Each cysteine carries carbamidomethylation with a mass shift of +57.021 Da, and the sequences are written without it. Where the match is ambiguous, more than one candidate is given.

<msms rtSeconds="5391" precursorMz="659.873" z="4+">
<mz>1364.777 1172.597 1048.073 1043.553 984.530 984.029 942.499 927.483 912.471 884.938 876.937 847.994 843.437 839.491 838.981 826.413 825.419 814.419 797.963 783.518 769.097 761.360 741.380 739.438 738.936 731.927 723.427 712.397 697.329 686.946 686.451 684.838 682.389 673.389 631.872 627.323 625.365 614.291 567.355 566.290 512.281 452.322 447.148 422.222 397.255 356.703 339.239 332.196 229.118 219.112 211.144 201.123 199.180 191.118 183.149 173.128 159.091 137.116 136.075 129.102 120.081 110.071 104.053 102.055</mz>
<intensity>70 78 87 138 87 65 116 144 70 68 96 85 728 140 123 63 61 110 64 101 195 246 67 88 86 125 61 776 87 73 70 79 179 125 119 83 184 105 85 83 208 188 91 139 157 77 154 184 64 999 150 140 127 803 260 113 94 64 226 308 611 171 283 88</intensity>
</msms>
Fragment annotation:
102.06 → immonium E
104.05 → immonium M
110.07 → immonium H
120.08 → immonium F
129.10 → y1-H2O+
173.13 → TV-CO internal
183.15 → LP-CO internal
191.12 → a2+
201.12 → TV internal
211.14 → LP internal
219.11 → b2+
229.12 → LD internal
332.20 → b3+
339.24 → PIK internal
356.70 → y6++
397.26 → y3+
422.22 → y7++
452.32 → LPIK internal
512.28 → y4+
625.37 → y5+
684.84 → y12-H2O++
712.40 → y6+
741.38 → y13-H2O++
769.10 → y20+++
783.52 → b7+
825.42 → y7-H2O+
826.41 → y7-NH3+
838.98 → b15-H2O++
843.44 → y7+
847.99 → b15++
927.48 → y16++
942.50 → y8+
984.03 → y17++
984.53 → y17++ iso1
1043.55 → y9+
1048.07 → y18++
1172.60 → y10+
Rank 1: AFLPIKLPEKLDVETVMSIDHLK
ID confidence: 0.99
Other contenders: n/a
PTMs: none | Formula: C122H202N28O34S | Calculated monoisotopic mass: 2635.4659 Da | Bond coverage: 13 of 22 | Residues the ladder does not order: A1-F2, P4-I5, P8-V13, H21-K23

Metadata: The sample comes from Homo sapiens. Recorded for this sample: extract: whole proteome; method: triplex SILAC (light/medium/heavy), basic reversed-phase fractionation, Q Exactive; silac mix: light lenalidomide 1 uM, medium lenalidomide 10 uM, heavy DMSO; fraction: 07. Enzyme: trypsin. Spectra were acquired by HCD fragmentation.